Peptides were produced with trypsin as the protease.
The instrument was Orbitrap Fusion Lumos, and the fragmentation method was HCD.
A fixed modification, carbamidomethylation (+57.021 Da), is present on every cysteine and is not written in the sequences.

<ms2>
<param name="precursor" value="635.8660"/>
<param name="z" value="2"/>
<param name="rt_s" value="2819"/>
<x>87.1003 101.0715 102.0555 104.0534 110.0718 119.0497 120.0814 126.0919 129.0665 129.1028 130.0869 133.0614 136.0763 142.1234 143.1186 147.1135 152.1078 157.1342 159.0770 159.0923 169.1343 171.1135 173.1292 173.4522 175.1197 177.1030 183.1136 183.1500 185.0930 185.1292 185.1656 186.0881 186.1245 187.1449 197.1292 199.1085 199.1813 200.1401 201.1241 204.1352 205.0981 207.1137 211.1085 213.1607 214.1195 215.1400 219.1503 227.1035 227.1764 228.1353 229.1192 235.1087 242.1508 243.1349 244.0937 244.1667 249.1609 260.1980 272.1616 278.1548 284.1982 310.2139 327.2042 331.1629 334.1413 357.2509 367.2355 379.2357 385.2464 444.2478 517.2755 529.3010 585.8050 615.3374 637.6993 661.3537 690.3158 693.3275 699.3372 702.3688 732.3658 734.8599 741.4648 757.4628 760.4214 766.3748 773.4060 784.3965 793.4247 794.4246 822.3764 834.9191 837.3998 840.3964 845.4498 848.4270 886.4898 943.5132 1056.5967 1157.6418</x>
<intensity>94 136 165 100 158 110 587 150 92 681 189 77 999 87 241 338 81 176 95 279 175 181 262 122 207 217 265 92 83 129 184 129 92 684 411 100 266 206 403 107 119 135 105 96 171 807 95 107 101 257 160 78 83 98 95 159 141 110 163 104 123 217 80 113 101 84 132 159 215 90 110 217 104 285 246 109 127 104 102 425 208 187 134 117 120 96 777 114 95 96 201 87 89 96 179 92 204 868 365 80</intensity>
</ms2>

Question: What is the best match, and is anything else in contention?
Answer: ITIGLASPEEIK (prob. 99%)

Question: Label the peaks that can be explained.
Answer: 102.0555 = immonium E, 129.1028 = y1-H2O, 130.0869 = y1-NH3, 147.1135 = y1, 187.1449 = a2, 197.1292 = b2-H2O, 215.1400 = b2, 242.1508 = int GLA, 260.1980 = y2, 272.1616 = int TIG, 284.1982 = int IGL, 310.2139 = b3-H2O, 357.2509 = a4, 367.2355 = b4-H2O, 385.2464 = b4, 615.3374 = y5, 702.3688 = y6, 773.4060 = y7, 886.4898 = y8, 943.5132 = y9, 1056.5967 = y10, 1157.6418 = y11

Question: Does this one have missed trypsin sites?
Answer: None present.

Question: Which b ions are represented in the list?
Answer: b2 and b4.